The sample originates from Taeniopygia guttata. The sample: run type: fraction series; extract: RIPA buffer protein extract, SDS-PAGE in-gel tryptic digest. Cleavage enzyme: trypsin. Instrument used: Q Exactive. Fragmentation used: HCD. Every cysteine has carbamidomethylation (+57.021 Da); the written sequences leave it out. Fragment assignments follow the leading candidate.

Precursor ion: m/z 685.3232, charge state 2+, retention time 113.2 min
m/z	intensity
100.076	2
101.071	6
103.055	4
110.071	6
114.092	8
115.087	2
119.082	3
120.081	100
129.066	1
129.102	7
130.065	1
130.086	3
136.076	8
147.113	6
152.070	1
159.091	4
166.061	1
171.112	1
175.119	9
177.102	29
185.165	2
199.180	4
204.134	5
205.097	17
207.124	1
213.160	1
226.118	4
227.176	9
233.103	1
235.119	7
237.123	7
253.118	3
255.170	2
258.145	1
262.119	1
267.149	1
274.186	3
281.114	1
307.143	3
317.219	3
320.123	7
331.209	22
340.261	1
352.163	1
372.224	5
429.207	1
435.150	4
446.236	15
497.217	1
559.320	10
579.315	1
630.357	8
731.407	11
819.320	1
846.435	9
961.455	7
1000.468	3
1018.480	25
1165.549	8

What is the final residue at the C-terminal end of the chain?
Residue: arginine (R).

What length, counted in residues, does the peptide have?
The peptide is 13 residues long.

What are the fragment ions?
175.119,y1 +R
274.186,y2 +V
331.209,y3 +G
446.236,y4 +N[Deamidated]
559.320,y5 +L
630.357,y6 +A
731.407,y7 +T
846.435,y8 +D
961.455,y9 +D
1018.480,y10 +G
1165.549,y11 +F
205.097,b2 +GF
352.163,b3 +F
429.207,y4-NH3
1000.468,y10-H2O
177.102,a2
320.123,internal FGD
435.150,internal FGDD
120.081,Imm-F

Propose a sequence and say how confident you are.
GFFGDDTALN[Deamidated]GVR
Confidence: 99%